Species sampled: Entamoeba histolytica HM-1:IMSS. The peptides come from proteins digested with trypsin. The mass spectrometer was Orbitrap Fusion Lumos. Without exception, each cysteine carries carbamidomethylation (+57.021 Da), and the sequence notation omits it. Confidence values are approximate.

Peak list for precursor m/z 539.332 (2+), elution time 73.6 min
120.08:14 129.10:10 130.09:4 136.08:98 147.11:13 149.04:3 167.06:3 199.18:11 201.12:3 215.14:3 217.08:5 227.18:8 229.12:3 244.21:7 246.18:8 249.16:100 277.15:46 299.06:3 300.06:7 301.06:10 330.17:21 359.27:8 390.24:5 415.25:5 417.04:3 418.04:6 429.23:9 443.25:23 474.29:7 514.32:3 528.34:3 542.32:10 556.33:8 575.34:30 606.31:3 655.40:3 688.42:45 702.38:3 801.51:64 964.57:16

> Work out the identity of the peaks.
147.11 -> y1 +K | 246.18 -> y2 +V | 359.27 -> y3 +L | 474.29 -> y4 +D | 575.34 -> y5 +T | 688.42 -> y6 +I | 801.51 -> y7 +I | 964.57 -> y8 +Y | 277.15 -> b2 +LY | 390.24 -> b3 +I | 129.10 -> y1-18 | 130.09 -> y1-17 | 249.16 -> a2 | 199.18 -> internal-II-28 | 201.12 -> internal-DL-28 | 215.14 -> internal-IT | 217.08 -> internal-TD | 227.18 -> internal-II | 229.12 -> internal-DL | 330.17 -> internal-ITD | 429.23 -> internal-TDLV | 443.25 -> internal-IITD | 136.08 -> Y immonium

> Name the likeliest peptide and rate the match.
LYIITDLVK (0.99)

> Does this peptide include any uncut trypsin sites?
No.

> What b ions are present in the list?
b2 and b3.

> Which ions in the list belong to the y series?
y1, y2, y3, y4, y5, y6, y7 and y8.

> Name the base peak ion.
The peak at m/z 249.16 is a2: the first 2 residues (LY), charge 1+, minus CO.